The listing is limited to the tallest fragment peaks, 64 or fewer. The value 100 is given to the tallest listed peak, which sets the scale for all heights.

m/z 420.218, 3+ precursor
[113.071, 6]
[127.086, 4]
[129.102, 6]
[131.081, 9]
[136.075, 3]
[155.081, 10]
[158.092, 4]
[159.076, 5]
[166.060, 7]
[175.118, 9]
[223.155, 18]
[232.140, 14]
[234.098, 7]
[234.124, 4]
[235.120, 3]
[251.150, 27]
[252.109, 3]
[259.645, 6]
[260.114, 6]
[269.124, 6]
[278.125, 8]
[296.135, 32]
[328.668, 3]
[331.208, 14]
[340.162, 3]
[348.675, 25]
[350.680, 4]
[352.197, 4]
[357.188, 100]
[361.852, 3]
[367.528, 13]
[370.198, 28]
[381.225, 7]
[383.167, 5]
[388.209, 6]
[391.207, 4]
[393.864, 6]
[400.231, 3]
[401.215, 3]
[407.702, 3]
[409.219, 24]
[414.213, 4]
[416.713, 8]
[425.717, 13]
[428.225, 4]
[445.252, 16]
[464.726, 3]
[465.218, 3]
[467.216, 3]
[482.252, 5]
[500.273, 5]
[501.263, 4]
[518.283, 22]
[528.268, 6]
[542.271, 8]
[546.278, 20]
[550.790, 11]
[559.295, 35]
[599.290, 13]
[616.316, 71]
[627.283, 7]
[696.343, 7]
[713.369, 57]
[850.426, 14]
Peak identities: 127.086 = int(PG-CO) | 131.081 = a2 | 155.081 = int(PG) | 158.092 = y1-NH3 | 159.076 = b2 | 175.118 = y1 | 223.155 = int(HI-CO) | 232.140 = y2 | 235.120 = int(HP) | 251.150 = int(HI) | 269.124 = int(PGN) | 278.125 = b3-H2O | 296.135 = b3 | 331.208 = y3 | 348.675 = y7-NH3++ | 350.680 = b7++ | 352.197 = int(THI) | 357.188 = y7++ | 367.528 = y10+++ | 381.225 = a4 | 383.167 = int(PGNN) | 388.209 = int(HIH) | 391.207 = b4-H2O | 407.702 = b8++ | 409.219 = b4 | 414.213 = precursor-H2O+++ | 425.717 = y8++ | 428.225 = y4-NH3 | 445.252 = y4 | 464.726 = b9++ | 518.283 = a5 | 528.268 = b5-H2O | 542.271 = y5-NH3 | 546.278 = b5 | 550.790 = y10++ | 559.295 = y5 | 599.290 = y6-NH3 | 616.316 = y6 | 696.343 = y7-NH3 | 713.369 = y7 | 850.426 = y8
Assignment: GTHIHPGNNVGR
Reliability: 99%
Not ruled out: nothing close
Modifications: none; Chemical formula: C52H83N21O16; Calculated monoisotopic mass: 1257.6327 Da; Intensity explained: 83%; Protein match: Large ribosomal subunit protein bL27 (rpmA, A0ABV1DGA7); Location: 50-61; Order not fixed by the main ion series: G1-T2

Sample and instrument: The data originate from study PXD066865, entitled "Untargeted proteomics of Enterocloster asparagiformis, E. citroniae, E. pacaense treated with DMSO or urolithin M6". Experimental condition: material: cell lysate; treatment: vehicle (DMSO); time: 4 h. Enzyme used for proteolysis: trypsin. Instrument | Orbitrap Fusion.